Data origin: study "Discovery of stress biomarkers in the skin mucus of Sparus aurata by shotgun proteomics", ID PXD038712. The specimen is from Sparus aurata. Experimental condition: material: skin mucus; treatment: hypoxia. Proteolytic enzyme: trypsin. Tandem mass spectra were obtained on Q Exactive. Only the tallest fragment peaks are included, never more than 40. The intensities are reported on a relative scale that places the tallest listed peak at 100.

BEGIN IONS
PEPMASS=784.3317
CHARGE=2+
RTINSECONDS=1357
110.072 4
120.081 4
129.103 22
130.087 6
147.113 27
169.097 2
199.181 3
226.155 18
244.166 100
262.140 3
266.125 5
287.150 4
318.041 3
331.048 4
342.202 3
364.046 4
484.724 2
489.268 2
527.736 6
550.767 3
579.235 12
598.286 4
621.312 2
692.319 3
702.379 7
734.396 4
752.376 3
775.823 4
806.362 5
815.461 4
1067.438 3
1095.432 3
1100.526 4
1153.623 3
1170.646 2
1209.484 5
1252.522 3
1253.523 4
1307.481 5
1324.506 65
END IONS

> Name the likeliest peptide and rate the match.
1. FRC(+57.02)DINC(+57.02)ENDPK: confident, 99%

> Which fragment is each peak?
244.166 is y2 | 1324.506 is b10 | 147.113 is y1 | 129.103 is y1-H2O | 226.155 is y2-H2O | 579.235 is b4 | 130.087 is y1-NH3 | 1209.484 is b9 | 806.362 is b6 | 1307.481 is b10-NH3 | 287.150 is b2-NH3 | 120.081 is F immonium | 775.823 is p-NH3++ | 1067.438 is a8 | 692.319 is b5 | 1095.432 is b8

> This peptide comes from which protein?
Alpha-galactosidase (NAGA, A0A671WXG3), residues 37 to 48.

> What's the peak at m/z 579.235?
m/z 579.235, ion b4, the first 4 residues (FRCD), charge 1+.